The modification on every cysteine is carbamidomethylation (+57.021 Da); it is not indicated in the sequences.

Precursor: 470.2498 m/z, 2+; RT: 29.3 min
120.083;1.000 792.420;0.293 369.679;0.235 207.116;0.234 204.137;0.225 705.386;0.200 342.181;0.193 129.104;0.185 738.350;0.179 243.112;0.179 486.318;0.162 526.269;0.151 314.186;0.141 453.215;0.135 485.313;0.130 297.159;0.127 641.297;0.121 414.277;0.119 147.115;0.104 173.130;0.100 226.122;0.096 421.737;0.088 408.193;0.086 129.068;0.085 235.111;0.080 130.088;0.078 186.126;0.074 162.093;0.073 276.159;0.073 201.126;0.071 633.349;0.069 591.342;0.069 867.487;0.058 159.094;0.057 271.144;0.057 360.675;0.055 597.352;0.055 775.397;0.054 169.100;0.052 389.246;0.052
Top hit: FSNTTIEK, probability 99%
Modifications: none | Theoretical neutral mass: 938.4709 Da | Error: +15.0 ppm | Intensity explained: 43% | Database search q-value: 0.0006 | From protein: PucR family transcriptional regulator ligand-binding domain-containing protein (RAK27_04660, A0AAW9JRL6) | Residues: 190-197 | Stretches of unproven order: none
Matched peaks: [(120.083, "imm(F)"), (129.104, "y1-H2O+"), (130.088, "y1-NH3+"), (147.115, "y1+"), (207.116, "a2+"), (235.111, "b2+"), (276.159, "y2+"), (389.246, "y3+"), (591.342, "y5+"), (705.386, "y6+"), (775.397, "y7-NH3+"), (792.420, "y7+")]

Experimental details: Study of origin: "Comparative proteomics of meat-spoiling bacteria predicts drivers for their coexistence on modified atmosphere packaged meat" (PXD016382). Conditions of this sample: material: bacterial cells; medium: meat simulation medium; time: exponential growth phase. Digestion protease: trypsin. Mass spectrometer: Q Exactive HF-X. Fragmentation method: HCD.